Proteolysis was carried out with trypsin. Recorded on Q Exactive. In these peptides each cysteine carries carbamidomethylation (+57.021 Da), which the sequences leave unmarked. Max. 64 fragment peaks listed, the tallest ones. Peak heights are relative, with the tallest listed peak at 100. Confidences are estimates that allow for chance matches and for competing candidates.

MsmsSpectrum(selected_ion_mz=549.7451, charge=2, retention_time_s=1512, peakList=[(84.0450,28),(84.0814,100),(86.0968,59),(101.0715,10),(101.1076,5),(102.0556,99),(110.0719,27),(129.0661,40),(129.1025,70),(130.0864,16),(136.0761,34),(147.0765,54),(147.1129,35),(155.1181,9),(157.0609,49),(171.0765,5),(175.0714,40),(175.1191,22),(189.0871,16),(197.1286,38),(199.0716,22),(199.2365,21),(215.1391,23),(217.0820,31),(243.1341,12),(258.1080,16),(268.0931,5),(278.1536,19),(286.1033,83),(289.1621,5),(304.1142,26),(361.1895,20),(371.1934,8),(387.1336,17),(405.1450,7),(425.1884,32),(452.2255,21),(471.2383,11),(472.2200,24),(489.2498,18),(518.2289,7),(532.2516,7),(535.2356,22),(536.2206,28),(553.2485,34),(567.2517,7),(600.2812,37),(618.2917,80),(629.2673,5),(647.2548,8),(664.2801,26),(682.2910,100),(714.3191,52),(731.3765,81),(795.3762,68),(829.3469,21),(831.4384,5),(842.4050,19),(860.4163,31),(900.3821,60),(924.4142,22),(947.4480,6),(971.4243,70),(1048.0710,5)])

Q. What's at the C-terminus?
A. Lysine, i.e. K.

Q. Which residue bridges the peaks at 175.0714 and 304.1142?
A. The interval measures 129.0428 and matches glutamate (E), residue mass 129.0426.

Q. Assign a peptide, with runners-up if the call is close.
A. SSEIEQM(ox)MK [fairly confident]; else SSEIEQMM(ox)K [doubtful]

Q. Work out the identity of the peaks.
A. 84.05 imm E-H2O, 84.08 imm K-NH3, 86.10 imm L/I, 101.07 imm Q, 101.11 imm K, 102.06 imm E, 129.10 y1-H2O+, 130.09 y1-NH3+, 147.08 a2+, 147.11 y1+, 157.06 b2-H2O+, 175.07 b2+, 278.15 y2+, 286.10 b3-H2O+, 304.11 b3+, 361.19 y3-CH4SO+, 371.19 internal IEQ, 387.13 internal EQM(ox)-H2O, 405.15 internal EQM(ox), 425.19 y3+, 489.25 y4-CH4SO+, 518.23 internal IEQM(ox), 535.24 y4-H2O+, 536.22 y4-NH3+, 553.25 y4+, 618.29 y5-CH4SO+, 664.28 y5-H2O+, 682.29 y5+, 731.38 y6-CH4SO+, 795.38 y6+, 860.42 y7-CH4SO+, 924.41 y7+, 947.45 y8-CH4SO+
Further peaks fit a co-eluting peptide: KAADFDNYR, charge 2, m/z 550.26; its peaks: 175.12 y1+, 452.23 y3+, 567.25 y4+, 714.32 y5+, 829.35 y6+, 900.38 y7+, 971.42 y8+